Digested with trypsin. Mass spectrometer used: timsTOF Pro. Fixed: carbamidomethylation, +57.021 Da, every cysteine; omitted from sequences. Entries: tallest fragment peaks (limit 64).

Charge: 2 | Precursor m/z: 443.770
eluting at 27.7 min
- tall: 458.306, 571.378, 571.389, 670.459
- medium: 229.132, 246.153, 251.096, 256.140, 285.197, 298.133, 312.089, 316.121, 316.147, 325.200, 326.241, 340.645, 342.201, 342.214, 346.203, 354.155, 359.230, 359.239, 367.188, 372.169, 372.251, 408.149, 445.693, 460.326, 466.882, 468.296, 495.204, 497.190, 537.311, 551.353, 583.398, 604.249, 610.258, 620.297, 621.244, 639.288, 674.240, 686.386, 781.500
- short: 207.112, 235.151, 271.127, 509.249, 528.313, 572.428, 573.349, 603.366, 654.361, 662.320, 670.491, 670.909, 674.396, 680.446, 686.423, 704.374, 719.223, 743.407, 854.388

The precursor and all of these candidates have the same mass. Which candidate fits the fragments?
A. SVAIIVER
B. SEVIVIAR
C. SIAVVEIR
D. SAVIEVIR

(B)
b and y ions matched in the spectrum: 0 for A, 6 for B, 1 for C and 0 for D.

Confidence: 99%
Annotation: y2-NH3+ 229.132 | y2+ 246.153 | b3+ 316.147 | int IVI 326.241 | int EVI 342.201 | y3-NH3+ 342.214 | y3+ 359.239 | y4+ 458.306 | y5+ 571.389 | y6+ 670.459 | y7-H2O+ 781.500